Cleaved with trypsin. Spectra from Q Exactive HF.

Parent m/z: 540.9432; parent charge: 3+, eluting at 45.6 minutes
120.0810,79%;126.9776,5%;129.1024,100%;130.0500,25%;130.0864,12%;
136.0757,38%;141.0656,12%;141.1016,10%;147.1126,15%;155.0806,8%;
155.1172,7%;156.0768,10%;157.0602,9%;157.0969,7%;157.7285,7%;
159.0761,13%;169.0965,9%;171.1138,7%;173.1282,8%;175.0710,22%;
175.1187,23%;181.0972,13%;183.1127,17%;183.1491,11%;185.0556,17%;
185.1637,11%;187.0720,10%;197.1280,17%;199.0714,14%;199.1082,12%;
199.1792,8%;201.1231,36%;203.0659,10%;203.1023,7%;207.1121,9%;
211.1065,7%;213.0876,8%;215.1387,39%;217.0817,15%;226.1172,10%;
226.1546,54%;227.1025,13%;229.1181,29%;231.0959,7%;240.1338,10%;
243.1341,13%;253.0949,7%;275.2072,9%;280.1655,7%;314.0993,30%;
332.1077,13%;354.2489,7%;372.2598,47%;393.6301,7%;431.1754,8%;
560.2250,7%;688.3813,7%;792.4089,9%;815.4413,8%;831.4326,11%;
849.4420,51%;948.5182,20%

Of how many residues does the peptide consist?
Peptide length = 15 residues.

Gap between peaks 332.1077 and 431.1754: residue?
The gap amounts to 99.0677; the matching residue is valine (V) at residue mass 99.0684.

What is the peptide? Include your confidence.
DSEVEIVGGSFEPKK 99%

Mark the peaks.
mz,ion
147.1126,y1
275.2072,y2
372.2598,y3
849.4420,y8
948.5182,y9
203.0659,b2
332.1077,b3
431.1754,b4
560.2250,b5
129.1024,y1-H2O
130.0864,y1-NH3
354.2489,y3-H2O
831.4326,y8-H2O
185.0556,b2-H2O
314.0993,b3-H2O
175.0710,a2
120.0810,imm F